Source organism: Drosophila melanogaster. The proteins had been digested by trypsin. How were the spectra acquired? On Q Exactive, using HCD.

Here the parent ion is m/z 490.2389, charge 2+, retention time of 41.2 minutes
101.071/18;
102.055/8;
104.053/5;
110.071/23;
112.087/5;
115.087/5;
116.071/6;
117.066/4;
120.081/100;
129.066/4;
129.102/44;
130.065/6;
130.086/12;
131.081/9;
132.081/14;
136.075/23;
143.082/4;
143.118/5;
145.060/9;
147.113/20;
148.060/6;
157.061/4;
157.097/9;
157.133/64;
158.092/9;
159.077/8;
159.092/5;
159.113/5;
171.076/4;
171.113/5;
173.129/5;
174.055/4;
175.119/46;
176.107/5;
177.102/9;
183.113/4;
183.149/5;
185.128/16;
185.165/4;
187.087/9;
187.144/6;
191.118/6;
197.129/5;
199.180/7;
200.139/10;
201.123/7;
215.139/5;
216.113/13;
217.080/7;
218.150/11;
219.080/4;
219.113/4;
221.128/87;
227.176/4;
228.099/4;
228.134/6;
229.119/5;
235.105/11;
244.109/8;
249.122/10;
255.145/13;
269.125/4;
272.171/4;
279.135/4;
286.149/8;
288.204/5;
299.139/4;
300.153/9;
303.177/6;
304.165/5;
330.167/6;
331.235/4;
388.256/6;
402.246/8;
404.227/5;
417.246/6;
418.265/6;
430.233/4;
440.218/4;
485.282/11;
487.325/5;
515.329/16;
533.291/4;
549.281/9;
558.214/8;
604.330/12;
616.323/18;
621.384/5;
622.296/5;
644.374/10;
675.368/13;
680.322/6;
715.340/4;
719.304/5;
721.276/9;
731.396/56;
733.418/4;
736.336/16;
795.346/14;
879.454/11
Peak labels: 175.119 is y1+, 549.281 is y4+, 680.322 is y5+, 795.346 is y6+, 185.128 is b2+, 300.153 is b3+, 158.092 is y1-NH3+, 485.282 is y4-CH4SO+, 616.323 is y5-CH4SO+, 157.133 is a2+, 104.053 is imm. M, 112.087 is imm. R-NH3
Hits:
* ALDMNLM[+15.9949]R (likely, 75%)
* ALDM[+15.9949]NLMR (long shot, 20%)
Too few site-determining ions to place the modification firmly.
Species: Drosophila melanogaster